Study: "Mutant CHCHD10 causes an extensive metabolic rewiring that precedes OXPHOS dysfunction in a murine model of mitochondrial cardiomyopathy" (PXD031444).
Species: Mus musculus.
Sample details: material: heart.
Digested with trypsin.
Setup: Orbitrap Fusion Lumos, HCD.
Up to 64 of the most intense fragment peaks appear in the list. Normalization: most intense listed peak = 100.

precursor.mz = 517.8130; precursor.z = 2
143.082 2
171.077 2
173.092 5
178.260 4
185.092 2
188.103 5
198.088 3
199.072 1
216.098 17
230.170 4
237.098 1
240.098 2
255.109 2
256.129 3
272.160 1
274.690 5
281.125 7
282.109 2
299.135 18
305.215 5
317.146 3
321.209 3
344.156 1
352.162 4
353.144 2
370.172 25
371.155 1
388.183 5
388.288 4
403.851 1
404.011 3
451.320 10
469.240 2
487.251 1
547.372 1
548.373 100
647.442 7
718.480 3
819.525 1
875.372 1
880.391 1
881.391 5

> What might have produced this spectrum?
* ATQSVPK[+304.2071]	95%

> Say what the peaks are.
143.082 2 [unassigned]
171.077 2 [unassigned]
173.092 5 [b2]
178.260 4 [unassigned]
185.092 2 [unassigned]
188.103 5 [QS-CO internal]
198.088 3 [QS-H2O internal]
199.072 1 [unassigned]
216.098 17 [QS internal]
230.170 4 [unassigned]
237.098 1 [unassigned]
240.098 2 [unassigned]
255.109 2 [unassigned]
256.129 3 [unassigned]
272.160 1 [unassigned]
274.690 5 [unassigned]
281.125 7 [unassigned]
282.109 2 [unassigned]
299.135 18 [TQS-H2O internal]
305.215 5 [cleaved tag]
317.146 3 [TQS internal]
321.209 3 [unassigned]
344.156 1 [unassigned]
352.162 4 [unassigned]
353.144 2 [unassigned]
370.172 25 [b4-H2O]
371.155 1 [b4-NH3]
388.183 5 [b4]
388.288 4 [unassigned]
403.851 1 [unassigned]
404.011 3 [unassigned]
451.320 10 [y1]
469.240 2 [b5-H2O]
487.251 1 [b5]
547.372 1 [unassigned]
548.373 100 [y2]
647.442 7 [y3]
718.480 3 [unassigned]
819.525 1 [unassigned]
875.372 1 [unassigned]
880.391 1 [unassigned]
881.391 5 [unassigned]

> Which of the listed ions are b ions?
b2, b4 and b5.

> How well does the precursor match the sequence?
By calculation the m/z is 517.8119, which means an error of +2.1 ppm.

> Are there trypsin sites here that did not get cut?
It has none.